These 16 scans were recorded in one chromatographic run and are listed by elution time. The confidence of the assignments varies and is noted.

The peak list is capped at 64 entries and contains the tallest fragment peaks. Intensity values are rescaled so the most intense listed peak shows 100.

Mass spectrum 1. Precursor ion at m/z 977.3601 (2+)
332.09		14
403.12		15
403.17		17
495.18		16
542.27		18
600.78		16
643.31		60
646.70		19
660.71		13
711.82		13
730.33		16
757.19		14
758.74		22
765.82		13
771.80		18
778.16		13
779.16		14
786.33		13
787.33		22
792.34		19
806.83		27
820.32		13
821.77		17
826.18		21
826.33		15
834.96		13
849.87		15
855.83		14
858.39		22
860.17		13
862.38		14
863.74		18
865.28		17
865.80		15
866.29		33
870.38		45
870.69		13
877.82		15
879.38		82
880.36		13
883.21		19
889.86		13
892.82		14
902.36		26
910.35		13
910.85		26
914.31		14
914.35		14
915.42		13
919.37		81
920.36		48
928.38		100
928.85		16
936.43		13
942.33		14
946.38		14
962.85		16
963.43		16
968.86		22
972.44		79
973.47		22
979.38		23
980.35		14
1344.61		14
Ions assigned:
mz,ion
542.27,y5
643.31,y6 +T
972.44,y10
600.78,y12 2+ +EV
1344.61,y14 +GS
806.83,y16 2+ +S(ph)T
883.21,b8
928.38,prec-H3PO4 2+
968.86,prec-NH3 2+
Sequence: SSS(ph)S(ph)TGSEVGGQSTGSNHK
Match confidence: less likely
Runners-up: S(ph)SSS(ph)TGSEVGGQSTGSNHK - less likely; S(ph)SSST(ph)GSEVGGQSTGSNHK - less likely; SS(ph)SS(ph)TGSEVGGQSTGSNHK - less likely

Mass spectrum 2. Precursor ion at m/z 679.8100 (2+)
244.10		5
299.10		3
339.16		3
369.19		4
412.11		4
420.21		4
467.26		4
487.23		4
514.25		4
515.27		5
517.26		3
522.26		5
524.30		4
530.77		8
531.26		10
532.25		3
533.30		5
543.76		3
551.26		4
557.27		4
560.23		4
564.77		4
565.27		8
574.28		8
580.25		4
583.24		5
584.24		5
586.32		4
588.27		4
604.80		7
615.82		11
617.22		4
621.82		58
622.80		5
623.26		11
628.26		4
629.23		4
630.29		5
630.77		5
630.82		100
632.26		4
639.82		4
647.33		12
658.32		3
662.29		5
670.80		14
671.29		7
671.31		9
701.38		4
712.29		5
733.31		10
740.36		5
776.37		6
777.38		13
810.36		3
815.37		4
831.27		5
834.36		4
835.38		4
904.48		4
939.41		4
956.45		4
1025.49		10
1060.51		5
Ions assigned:
mz,ion
420.21,y4
533.30,y5 +L
647.33,y6 +N
776.37,y7 +E
904.48,y8 +K
623.26,y11 2+ +SS(ph)S
583.24,b5
712.29,b6 +E
939.41,b8 +NL
515.27,y5-H2O
1060.51,y10-H3PO4
530.77,y10-H3PO4 2+
574.28,y11-H3PO4 2+
956.45,b9-H3PO4
514.25,b10-H3PO4 2+
630.82,prec-H3PO4 2+
670.80,prec-H2O 2+
671.29,prec-NH3 2+
Sequence: LSS(ph)SKENLDASK
Match confidence: about even
Runners-up: LSSS(ph)KENLDASK - about even; LS(ph)SSKENLDASK - less likely

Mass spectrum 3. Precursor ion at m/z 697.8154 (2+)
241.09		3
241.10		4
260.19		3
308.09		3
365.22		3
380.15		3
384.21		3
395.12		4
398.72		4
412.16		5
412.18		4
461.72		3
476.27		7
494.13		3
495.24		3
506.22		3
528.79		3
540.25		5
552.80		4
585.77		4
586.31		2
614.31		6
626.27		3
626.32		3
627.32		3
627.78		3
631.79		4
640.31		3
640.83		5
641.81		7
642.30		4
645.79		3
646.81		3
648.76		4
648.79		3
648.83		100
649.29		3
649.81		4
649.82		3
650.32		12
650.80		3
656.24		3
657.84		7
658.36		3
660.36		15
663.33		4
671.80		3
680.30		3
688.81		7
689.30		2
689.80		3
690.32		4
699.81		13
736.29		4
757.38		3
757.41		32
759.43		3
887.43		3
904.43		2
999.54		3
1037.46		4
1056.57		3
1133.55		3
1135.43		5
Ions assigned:
mz,ion
476.27,y4
660.36,y6 +PS
757.41,y7 +P
999.54,y9 +NK
1056.57,y10 +G
528.79,y10 2+
614.31,y12 2+ +GN
1135.43,b11
241.09,b3-H3PO4
412.16,b5-H3PO4
540.25,b6-H3PO4
461.72,b10-H3PO4 2+
1037.46,b11-H3PO4
648.83,prec-H3PO4 2+
688.81,prec-H2O 2+
689.30,prec-NH3 2+
689.80,prec-NH3 2+ 13C
Sequence: S(ph)GNGNKPPSTDLK
Match confidence: almost certain

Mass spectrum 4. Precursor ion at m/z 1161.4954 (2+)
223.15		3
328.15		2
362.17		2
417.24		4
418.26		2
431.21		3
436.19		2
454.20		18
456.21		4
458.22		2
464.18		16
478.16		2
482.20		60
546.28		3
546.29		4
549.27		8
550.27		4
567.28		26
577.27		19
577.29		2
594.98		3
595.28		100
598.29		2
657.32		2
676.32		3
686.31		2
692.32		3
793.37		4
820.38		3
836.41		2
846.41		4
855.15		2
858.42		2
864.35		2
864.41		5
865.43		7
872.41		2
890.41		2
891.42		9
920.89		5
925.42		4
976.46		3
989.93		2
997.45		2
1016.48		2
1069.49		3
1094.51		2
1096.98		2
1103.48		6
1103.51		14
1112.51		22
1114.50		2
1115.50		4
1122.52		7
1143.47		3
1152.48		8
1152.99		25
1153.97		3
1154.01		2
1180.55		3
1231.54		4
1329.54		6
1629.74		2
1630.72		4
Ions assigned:
mz,ion
417.24,y3 +EIR
546.29,y4 +E
890.41,y7 +NTE
1329.54,y12
864.35,y16 2+
920.89,y17 2+ +I
1096.98,y20 2+ +SQH
482.20,b4
595.28,b5 +I
793.37,b7 +PT
864.41,b8 +A
657.32,y5-H2O
872.41,y7-H2O
1016.48,y9-H3PO4
1103.48,y10-H3PO4
1231.54,y12-H3PO4
1629.74,y16-H3PO4
464.18,b4-H2O
577.27,b5-H2O
846.41,b8-H2O
1103.51,b11-H2O
454.20,a4
567.28,a5
836.41,a8
1112.51,prec-H3PO4 2+
1152.48,prec-H2O 2+
1152.99,prec-NH3 2+
456.21,int(PTAEG)
Sequence: ESQHIPTAEGASGS(ph)NTEEEIR
Match confidence: about even
Runners-up: ESQHIPTAEGAS(ph)GSNTEEEIR - about even; ESQHIPTAEGASGSNT(ph)EEEIR - less likely

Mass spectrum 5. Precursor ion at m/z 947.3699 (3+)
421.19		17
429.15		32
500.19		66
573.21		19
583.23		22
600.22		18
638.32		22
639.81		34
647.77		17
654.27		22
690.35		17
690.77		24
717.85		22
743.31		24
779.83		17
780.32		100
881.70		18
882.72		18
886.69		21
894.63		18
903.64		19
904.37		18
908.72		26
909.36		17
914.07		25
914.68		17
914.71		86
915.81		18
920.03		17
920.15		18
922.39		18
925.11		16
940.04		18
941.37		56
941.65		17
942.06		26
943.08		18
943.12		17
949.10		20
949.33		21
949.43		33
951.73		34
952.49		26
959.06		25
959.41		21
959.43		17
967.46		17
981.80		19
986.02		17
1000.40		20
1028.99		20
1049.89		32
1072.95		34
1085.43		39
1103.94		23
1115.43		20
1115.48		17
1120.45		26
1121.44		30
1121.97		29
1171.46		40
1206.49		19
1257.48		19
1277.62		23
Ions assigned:
mz,ion
779.83,y13 2+
1120.45,y19 2+
1206.49,y21 2+ +AT
429.15,b4
500.19,b5 +A
743.31,b8 +TAA
1115.43,b11 +DQE
1000.40,y17-H3PO4 2+
1121.97,y20-H3PO4 2+
583.23,b6-H2O
654.27,b7-H2O
914.71,prec-H3PO4 3+
941.37,prec-H2O 3+
Sequence: SPDEATAADQES(ph)EDDLSAS(ph)RTSLER
Match confidence: less likely
Runners-up: SPDEATAADQES(ph)EDDLSASRTS(ph)LER - less likely; SPDEATAADQES(ph)EDDLS(ph)ASRTSLER - less likely; SPDEATAADQESEDDLSAS(ph)RTS(ph)LER - less likely

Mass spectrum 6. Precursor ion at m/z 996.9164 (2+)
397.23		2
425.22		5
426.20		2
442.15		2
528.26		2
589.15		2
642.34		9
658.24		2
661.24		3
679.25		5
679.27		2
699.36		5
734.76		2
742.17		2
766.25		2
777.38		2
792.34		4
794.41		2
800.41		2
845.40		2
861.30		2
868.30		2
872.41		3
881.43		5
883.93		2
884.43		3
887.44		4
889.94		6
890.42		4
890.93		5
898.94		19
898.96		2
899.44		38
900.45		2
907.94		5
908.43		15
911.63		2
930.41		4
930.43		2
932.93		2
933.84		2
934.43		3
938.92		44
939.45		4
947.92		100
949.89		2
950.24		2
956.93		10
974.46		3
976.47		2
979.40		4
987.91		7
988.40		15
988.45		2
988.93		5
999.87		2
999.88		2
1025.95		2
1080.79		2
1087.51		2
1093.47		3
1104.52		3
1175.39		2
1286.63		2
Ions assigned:
mz,ion
642.34,y5
699.36,y6 +G
800.41,y7 +T
887.44,y8 +S
974.46,y9 +S
528.26,y4-NH3
425.22,b4-H3PO4
679.25,b6-H3PO4
792.34,b7-H3PO4
1175.39,b10-H2O
947.92,prec-H3PO4 2+
987.91,prec-H2O 2+
988.40,prec-NH3 2+
Sequence: RAS(ph)QSS(ph)LESSTGPPC(cam)IR
Match confidence: about even
Runners-up: RAS(ph)QS(ph)SLESSTGPPC(cam)IR - less likely; RASQS(ph)S(ph)LESSTGPPC(cam)IR - less likely

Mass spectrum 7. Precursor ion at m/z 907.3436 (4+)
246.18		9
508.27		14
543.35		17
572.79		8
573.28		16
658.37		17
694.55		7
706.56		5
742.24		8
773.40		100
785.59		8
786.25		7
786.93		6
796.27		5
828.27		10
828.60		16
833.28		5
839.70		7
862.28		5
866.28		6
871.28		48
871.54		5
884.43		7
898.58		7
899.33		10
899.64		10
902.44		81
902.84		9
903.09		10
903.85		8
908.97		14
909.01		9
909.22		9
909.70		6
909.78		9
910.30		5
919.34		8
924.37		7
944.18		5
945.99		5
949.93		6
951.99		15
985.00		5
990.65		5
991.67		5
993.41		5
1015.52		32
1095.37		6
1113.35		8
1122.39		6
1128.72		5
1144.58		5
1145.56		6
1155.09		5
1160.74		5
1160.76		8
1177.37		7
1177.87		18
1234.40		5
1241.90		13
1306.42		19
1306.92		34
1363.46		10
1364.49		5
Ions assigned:
mz,ion
246.18,y2 +VK
543.35,y5 +PTV
658.37,y6 +D
773.40,y7 +D
902.44,y8 +E
1015.52,y9 +L
508.27,y9 2+
1144.58,y10 +E
572.79,y10 2+
742.24,b18 3+
1177.37,b19 2+ +E
1241.90,b20 2+ +E
828.27,b20 3+
1306.42,b21 2+ +E
871.28,b21 3+
908.97,b22 3+ +L
951.99,b23 3+ +E
1160.76,b29 3+
884.43,y8-H2O
902.84,prec-H2O 4+
903.09,prec-NH3 4+
828.60,b20 3+ 13C
1177.87,b19 2+ 13C
1306.92,b21 2+ 13C
Sequence: VDEEDSDEESHHDEM(ox)S(ph)EQEEELEDDPTVVK
Match confidence: less likely
Runners-up: VDEEDS(ph)DEESHHDEM(ox)SEQEEELEDDPTVVK - less likely; VDEEDSDEES(ph)HHDEM(ox)SEQEEELEDDPTVVK - less likely

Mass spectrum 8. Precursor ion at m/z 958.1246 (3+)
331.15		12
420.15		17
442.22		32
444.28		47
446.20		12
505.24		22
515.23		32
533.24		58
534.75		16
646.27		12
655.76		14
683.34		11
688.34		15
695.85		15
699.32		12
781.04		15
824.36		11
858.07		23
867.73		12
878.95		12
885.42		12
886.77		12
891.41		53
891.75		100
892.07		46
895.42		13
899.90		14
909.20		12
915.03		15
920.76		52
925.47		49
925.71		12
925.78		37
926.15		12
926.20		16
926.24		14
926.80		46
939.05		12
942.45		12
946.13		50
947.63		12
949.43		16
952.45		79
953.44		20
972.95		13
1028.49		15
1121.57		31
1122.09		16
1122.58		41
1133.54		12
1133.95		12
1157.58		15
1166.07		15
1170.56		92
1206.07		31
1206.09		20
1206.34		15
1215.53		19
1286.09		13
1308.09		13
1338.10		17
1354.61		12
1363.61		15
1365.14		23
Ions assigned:
mz,ion
444.28,y4
1170.56,y20 2+
1206.09,y21 2+ +A
1286.09,y22 2+ +C(cam)
891.41,y23 3+ +T
533.24,b5
1363.61,b24 2+
1121.57,y20-H3PO4 2+
515.23,b5-H2O
699.32,b7-H2O
1166.07,b21-H3PO4 2+
1354.61,b24-H2O 2+
505.24,a5
925.47,prec-H3PO4 3+
952.45,prec-NH3 3+
420.15,int(STC(cam)A)
891.75,y23 3+ 13C
Sequence: ISTC(cam)APSTLHITQNTEQELHS(ph)PTVK
Match confidence: about even

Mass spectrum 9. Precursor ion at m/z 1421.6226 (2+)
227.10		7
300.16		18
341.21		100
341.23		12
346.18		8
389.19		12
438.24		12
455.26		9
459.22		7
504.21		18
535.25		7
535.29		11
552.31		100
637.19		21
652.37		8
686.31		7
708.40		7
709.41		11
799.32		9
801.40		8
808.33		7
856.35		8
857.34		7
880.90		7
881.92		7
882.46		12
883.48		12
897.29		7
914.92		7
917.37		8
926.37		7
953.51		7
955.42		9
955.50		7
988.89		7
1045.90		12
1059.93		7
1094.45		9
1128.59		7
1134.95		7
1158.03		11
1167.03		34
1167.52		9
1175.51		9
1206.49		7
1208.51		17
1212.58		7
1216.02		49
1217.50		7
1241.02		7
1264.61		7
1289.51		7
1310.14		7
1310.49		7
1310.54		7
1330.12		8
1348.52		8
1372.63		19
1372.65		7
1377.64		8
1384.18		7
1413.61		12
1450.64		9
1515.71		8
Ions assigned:
mz,ion
341.21,y3 +PPK
455.26,y4 +N
552.31,y5 +P
708.40,y7 +GV
882.46,y9 +SS
953.51,y10 +A
1264.61,y13 +HSS
300.16,b3 +ADL
438.24,y4-NH3
535.29,y5-NH3
1515.71,y16-H2O
914.92,y19-H3PO4 2+
955.42,y19-NH3 2+
1206.49,y23-H2O 2+
1348.52,b12-H2O
1372.65,prec-H3PO4 2+
504.21,int(PYQD)
Sequence: ADLIPYQDS(ph)PEGPDHSSASSGVPNPPK
Match confidence: about even
Runners-up: ADLIPYQDSPEGPDHS(ph)SASSGVPNPPK - less likely; ADLIPYQDSPEGPDHSS(ph)ASSGVPNPPK - less likely

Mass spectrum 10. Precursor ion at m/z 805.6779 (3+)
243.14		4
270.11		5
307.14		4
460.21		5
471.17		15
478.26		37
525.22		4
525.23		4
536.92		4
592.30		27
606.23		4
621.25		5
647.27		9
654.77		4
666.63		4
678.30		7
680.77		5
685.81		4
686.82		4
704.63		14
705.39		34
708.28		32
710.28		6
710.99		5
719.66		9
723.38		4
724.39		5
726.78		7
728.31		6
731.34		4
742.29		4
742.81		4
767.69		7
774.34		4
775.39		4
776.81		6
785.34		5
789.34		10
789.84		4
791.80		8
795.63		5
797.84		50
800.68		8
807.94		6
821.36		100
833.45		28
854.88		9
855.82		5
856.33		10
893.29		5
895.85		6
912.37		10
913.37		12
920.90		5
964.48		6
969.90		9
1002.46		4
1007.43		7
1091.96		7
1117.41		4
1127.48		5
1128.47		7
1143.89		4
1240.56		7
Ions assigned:
mz,ion
478.26,y4
592.30,y5 +N
705.39,y6 +L
833.45,y7 +Q
964.48,y8 +M
797.84,y13 2+
708.28,b5
821.36,b6 +L
791.80,b12 2+
855.82,b13 2+ +Q
912.37,b14 2+ +L
789.34,y13-NH3 2+
723.38,b6-H3PO4
742.81,b12-H3PO4 2+
Sequence: RQS(ph)QQLPEEDC(cam)MQLNPSFK
Match confidence: highly likely

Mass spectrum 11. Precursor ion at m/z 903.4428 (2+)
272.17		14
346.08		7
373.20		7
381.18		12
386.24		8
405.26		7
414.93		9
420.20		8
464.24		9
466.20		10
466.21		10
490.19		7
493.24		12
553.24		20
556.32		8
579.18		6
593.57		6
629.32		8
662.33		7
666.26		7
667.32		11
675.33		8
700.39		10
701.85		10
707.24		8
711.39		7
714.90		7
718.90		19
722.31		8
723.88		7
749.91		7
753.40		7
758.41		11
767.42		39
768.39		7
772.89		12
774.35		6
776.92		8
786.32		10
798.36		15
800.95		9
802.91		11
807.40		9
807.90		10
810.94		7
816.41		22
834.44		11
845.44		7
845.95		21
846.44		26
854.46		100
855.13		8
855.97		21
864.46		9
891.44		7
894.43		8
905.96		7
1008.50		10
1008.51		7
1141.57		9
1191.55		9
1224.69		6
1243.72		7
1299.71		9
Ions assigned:
mz,ion
816.41,y16 2+
466.21,b5
553.24,b6 +S
1008.51,b11
386.24,y4-H3PO4
667.32,y6-NH3
700.39,y7-H3PO4
662.33,y13-NH3 2+
718.90,y15-H3PO4 2+
767.42,y16-H3PO4 2+
807.40,y16-H2O 2+
807.90,y16-NH3 2+
810.94,y17-H3PO4 2+
891.44,b10-H2O
854.46,prec-H3PO4 2+
894.43,prec-H2O 2+
Sequence: SSPHGSLGSVVNSLS(ph)GLK
Match confidence: about even
Runners-up: SSPHGSLGSVVNS(ph)LSGLK - less likely

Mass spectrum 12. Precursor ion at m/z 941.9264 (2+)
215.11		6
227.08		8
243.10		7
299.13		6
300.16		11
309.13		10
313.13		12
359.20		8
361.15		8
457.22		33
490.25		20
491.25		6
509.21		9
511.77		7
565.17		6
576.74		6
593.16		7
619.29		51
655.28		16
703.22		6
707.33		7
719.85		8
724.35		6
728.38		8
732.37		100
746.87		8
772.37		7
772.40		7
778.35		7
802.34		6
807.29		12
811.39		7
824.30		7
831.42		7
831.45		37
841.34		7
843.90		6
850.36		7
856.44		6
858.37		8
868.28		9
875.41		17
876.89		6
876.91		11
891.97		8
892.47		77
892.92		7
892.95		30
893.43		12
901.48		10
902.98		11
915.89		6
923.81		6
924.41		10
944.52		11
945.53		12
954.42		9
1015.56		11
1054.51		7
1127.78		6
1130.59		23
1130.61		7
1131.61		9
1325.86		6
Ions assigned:
mz,ion
490.25,y4
619.29,y5 +E
732.37,y6 +L
831.45,y7 +V
944.52,y8 +L
1015.56,y9 +A
1130.59,y10 +D
868.28,b7
728.38,y13-H3PO4 2+
655.28,b6-H3PO4
841.34,b8-H3PO4
954.42,b9-H3PO4
215.11,a2
300.16,int(DAL)
457.22,int(VLED)
Sequence: NQSQS(ph)QDALVLEDVEK
Match confidence: more likely than not
Runners-up: NQS(ph)QSQDALVLEDVEK - less likely

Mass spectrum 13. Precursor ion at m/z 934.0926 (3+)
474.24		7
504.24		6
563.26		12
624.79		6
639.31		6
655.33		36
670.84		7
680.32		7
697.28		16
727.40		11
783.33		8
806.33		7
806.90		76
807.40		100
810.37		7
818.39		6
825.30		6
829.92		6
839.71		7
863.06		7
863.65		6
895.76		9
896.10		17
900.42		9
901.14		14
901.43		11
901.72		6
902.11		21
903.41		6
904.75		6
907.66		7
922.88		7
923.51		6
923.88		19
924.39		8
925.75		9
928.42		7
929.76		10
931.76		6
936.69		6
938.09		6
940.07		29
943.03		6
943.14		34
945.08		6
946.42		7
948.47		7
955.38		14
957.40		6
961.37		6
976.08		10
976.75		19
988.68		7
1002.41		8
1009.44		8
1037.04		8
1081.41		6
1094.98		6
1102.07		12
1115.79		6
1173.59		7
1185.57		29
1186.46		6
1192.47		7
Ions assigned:
mz,ion
727.40,y6
923.51,y8 +PV
655.33,y11 2+ +PC(cam)E
829.92,y14 2+ +HIV
957.40,b9-H3PO4
901.43,prec-H3PO4 3+
928.42,prec-NH3 3+
Sequence: DTSS(ph)EEVNLSHIVPC(cam)EPVPEEKPK
Match confidence: less likely
Runners-up: DTS(ph)SEEVNLSHIVPC(cam)EPVPEEKPK - less likely; DTSSEEVNLS(ph)HIVPC(cam)EPVPEEKPK - less likely; DT(ph)SSEEVNLSHIVPC(cam)EPVPEEKPK - less likely

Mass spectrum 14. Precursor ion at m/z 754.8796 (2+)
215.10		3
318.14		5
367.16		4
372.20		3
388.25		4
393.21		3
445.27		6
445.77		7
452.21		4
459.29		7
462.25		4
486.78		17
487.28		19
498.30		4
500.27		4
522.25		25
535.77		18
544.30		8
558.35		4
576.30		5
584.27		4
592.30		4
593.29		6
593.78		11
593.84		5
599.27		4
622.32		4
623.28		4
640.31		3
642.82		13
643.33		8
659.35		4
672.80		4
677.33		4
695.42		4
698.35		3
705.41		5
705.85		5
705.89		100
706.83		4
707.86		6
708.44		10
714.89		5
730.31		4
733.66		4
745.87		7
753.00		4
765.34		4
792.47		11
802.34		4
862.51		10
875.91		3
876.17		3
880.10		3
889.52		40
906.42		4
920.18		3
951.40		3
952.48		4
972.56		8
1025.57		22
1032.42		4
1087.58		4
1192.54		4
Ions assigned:
mz,ion
388.25,y4
459.29,y5 +A
558.35,y6 +V
695.42,y7 +H
792.47,y8 +P
889.52,y9 +P
445.27,y9 2+
535.77,y10 2+ +T(ph)
593.29,y11 2+ +D
642.82,y12 2+ +V
951.40,b8
1192.54,b11 +VAA
972.56,y10-H3PO4
486.78,y10-H3PO4 2+
1087.58,y11-H3PO4
544.30,y11-H3PO4 2+
593.84,y12-H3PO4 2+
522.25,b5-H3PO4
952.48,b9-H3PO4
576.30,b12-H3PO4 2+
705.89,prec-H3PO4 2+
745.87,prec-H2O 2+
215.10,int(VD)
487.28,y10-H3PO4 2+ 13C
Sequence: (pyro)-QIVDT(ph)PPHVAAGLK
Match confidence: almost certain

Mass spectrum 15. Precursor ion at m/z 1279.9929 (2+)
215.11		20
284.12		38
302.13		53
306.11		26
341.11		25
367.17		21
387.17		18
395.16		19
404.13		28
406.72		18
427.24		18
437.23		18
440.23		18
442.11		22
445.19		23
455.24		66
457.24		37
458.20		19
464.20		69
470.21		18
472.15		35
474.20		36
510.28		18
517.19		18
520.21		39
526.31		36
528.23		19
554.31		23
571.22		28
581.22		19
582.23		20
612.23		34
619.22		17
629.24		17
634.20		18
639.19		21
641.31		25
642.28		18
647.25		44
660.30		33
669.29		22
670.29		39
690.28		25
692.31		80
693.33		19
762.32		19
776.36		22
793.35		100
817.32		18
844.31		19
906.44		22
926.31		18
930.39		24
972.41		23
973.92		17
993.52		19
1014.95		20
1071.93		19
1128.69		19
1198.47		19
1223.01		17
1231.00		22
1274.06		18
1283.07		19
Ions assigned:
mz,ion
464.20,y4
692.31,y6 +DI
793.35,y7 +T
906.44,y8 +L
215.11,b2 +VD
302.13,b3 +S
520.21,b5 +MS
284.12,b3-H2O
1231.00,prec-H3PO4 2+
306.11,int(SMS)
445.19,int(SVEE)
Sequence: VDSMSSVEEDDYDT(ph)LTDIDSDK
Match confidence: less likely
Runners-up: VDSMSS(ph)VEEDDYDTLTDIDSDK - less likely; VDSMSSVEEDDY(ph)DTLTDIDSDK - less likely; VDSMS(ph)SVEEDDYDTLTDIDSDK - less likely

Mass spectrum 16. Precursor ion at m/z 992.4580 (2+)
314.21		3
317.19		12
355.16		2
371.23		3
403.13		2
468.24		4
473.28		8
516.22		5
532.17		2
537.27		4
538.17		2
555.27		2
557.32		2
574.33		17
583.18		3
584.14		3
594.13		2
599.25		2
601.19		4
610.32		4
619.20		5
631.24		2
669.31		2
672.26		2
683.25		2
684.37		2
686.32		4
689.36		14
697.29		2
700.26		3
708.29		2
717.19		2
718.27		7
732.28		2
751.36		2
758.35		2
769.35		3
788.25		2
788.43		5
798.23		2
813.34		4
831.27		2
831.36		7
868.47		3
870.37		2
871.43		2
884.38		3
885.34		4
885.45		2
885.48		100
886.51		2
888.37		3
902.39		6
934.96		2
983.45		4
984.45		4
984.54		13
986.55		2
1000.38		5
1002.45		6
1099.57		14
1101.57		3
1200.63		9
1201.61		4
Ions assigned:
mz,ion
317.19,y3 +AAR
473.28,y5 +GV
574.33,y6 +T
689.36,y7 +D
788.43,y8 +V
885.48,y9 +P
984.54,y10 +V
1099.57,y11 +D
1200.63,y12 +T
371.23,b4
885.34,b8
1000.38,b9 +D
758.35,y15-H3PO4 2+
468.24,b5-H2O
555.27,b6-H3PO4
686.32,b7-H3PO4
902.39,b9-H3PO4
983.45,prec-H2O 2+
314.21,int(LLS)
Sequence: GLLSDS(ph)MTDVPVDTGVAAR
Match confidence: highly likely
Runners-up: GLLS(ph)DSMTDVPVDTGVAAR - less likely

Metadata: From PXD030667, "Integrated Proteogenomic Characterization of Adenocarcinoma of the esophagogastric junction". This one is from Homo sapiens. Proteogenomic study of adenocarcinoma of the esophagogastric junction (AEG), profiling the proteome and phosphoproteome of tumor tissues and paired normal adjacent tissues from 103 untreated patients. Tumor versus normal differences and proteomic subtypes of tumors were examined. enzyme=trypsin. Instrument: autoflex.